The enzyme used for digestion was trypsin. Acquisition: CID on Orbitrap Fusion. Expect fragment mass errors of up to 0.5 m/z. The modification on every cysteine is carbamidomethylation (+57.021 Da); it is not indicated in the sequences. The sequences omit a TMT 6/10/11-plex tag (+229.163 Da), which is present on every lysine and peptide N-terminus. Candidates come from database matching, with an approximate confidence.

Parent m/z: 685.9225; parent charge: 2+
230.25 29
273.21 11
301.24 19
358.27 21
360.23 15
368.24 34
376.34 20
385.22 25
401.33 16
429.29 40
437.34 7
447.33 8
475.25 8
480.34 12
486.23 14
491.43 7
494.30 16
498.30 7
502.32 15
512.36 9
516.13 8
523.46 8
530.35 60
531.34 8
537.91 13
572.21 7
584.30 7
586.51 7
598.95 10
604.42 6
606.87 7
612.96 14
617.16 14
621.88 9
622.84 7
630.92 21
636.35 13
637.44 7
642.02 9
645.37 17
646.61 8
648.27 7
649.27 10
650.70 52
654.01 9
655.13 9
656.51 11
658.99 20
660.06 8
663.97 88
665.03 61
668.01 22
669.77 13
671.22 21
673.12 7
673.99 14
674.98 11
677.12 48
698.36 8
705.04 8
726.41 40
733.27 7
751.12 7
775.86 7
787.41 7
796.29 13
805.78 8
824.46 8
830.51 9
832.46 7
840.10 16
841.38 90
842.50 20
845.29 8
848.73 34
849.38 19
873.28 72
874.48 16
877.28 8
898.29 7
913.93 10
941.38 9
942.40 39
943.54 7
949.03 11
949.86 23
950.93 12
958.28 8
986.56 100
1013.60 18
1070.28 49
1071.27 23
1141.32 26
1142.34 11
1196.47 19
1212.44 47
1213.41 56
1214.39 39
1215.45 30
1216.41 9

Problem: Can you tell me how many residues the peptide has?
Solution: Peptide length = 11 residues.

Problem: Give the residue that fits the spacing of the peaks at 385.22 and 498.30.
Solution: The residue mass of leucine or isoleucine (L/I) is 113.08, which matches the gap of 113.08.

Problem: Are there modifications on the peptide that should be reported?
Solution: No, none to report.

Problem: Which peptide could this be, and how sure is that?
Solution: AGATPVFIPLR
Posterior probability: 99%

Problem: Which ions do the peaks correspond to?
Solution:
- 273.21: a1
- 301.24: b1
- 358.27: b2
- 385.22: y3
- 401.33: a3
- 429.29: b3
- 480.34: y4-H2O
- 498.30: y4
- 502.32: a4
- 512.36: b4-H2O
- 530.35: b4
- 531.34: b4+i
- 645.37: y5
- 677.12: parent-H2O(2+)
- 698.36: a6
- 726.41: b6
- 824.46: y7-NH3
- 841.38: y7
- 842.50: y7+i
- 873.28: b7
- 874.48: b7+i
- 942.40: y8
- 943.54: y8+i
- 986.56: b8
- 1013.60: y9
- 1070.28: y10
- 1071.27: y10+i

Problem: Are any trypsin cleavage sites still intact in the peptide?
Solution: No, none.

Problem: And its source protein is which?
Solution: Kynurenine--oxoglutarate transaminase 3 (KYAT3, Q6YP21), residues 169 to 179.

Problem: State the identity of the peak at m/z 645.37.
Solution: It is y5 at m/z 645.37: the last 5 residues (FIPLR), charge 1+.

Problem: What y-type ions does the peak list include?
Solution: y3, y4, y5, y7, y8, y9 and y10.